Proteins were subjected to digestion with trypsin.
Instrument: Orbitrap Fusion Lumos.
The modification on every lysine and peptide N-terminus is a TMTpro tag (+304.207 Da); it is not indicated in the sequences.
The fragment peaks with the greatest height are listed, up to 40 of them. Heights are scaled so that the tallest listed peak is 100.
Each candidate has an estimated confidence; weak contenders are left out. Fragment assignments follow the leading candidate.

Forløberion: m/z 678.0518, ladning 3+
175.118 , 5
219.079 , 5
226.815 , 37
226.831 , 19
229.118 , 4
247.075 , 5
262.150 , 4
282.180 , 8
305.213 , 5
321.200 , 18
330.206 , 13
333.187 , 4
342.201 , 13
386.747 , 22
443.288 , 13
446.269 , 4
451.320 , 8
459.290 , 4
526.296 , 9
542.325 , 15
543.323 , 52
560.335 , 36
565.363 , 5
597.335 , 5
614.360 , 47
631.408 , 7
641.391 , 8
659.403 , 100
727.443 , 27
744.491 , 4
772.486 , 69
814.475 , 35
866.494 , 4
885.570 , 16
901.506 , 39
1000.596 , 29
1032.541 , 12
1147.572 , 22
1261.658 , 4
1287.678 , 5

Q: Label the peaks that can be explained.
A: 175.12: y1 +R | 262.15: y2 +S | 333.19: y3 +A | 446.27: y4 +L | 543.32: y5 +P | 614.36: y6 +A | 727.44: y7 +I | 814.48: y8 +S | 901.51: y9 +S | 1032.54: y10 +M | 1147.57: y11 +D | 459.29: b2 +PG | 560.34: b3 +T | 659.40: b4 +V | 772.49: b5 +L | 885.57: b6 +I | 1000.60: b7 +D | 526.30: y5-NH3 | 597.34: y6-NH3 | 542.33: b3-H2O | 641.39: b4-H2O | 1287.68: b10-H2O | 631.41: a4 | 744.49: a5 | 219.08: MS internal | 229.12: ID internal | 247.08: DM internal | 282.18: IAP internal | 342.20: LID internal | 305.21: tag ion

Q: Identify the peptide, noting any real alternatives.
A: {"PGTVLIDMSSIAPLASR": 0.99}

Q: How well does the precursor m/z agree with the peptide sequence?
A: Against the calculated m/z of 678.0526, the error is -1.1 ppm.